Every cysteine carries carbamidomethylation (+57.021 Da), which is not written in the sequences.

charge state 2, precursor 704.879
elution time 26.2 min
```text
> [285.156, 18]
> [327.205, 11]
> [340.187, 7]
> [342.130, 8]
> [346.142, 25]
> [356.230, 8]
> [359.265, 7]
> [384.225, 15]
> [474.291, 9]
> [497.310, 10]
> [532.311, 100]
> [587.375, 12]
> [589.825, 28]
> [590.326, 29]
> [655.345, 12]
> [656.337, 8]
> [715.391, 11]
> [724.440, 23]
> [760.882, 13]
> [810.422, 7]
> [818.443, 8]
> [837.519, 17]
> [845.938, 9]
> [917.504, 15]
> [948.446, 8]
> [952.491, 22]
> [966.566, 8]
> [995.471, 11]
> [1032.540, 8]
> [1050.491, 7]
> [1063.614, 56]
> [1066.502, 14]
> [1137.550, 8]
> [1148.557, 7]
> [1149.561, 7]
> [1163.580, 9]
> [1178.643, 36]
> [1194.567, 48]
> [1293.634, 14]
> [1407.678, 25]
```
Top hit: VMDPELHIDLVK (99%)
Mods: none | Explained intensity: 56% | Bond coverage: 10 of 11 | Source protein: Iron-sulfur cluster carrier protein (MXAN_3803, Q1D5T8) | Position in protein: 15-26 | Taxon: Myxococcus xanthus | Measured neutral mass: 1407.743 Da | Stretches of unproven order: V11-K12
Ions assigned: y9++ (532.311), y9+ (1063.614), y10+ (1178.643), PELHI internal (590.326), y10++ (589.825), b3+ (346.142), y6+ (724.440), y7+ (837.519), y11++ (655.345), y5+ (587.375), b10+ (1163.580), y4+ (474.291), DPE internal (342.130), y8+ (966.566), y3+ (359.265), PEL internal (340.187), b9+ (1050.491)

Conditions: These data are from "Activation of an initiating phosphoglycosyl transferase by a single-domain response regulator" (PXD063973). Taxonomy: Myxococcus xanthus DK 1622. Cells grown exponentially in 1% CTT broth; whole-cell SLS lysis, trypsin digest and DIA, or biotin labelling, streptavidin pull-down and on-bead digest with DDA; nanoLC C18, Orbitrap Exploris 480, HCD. Experimental condition: strain: DK1622 background; material: cells. The digest was prepared with trypsin. Fragmentation was carried out by HCD, with Orbitrap Exploris 480 as the instrument.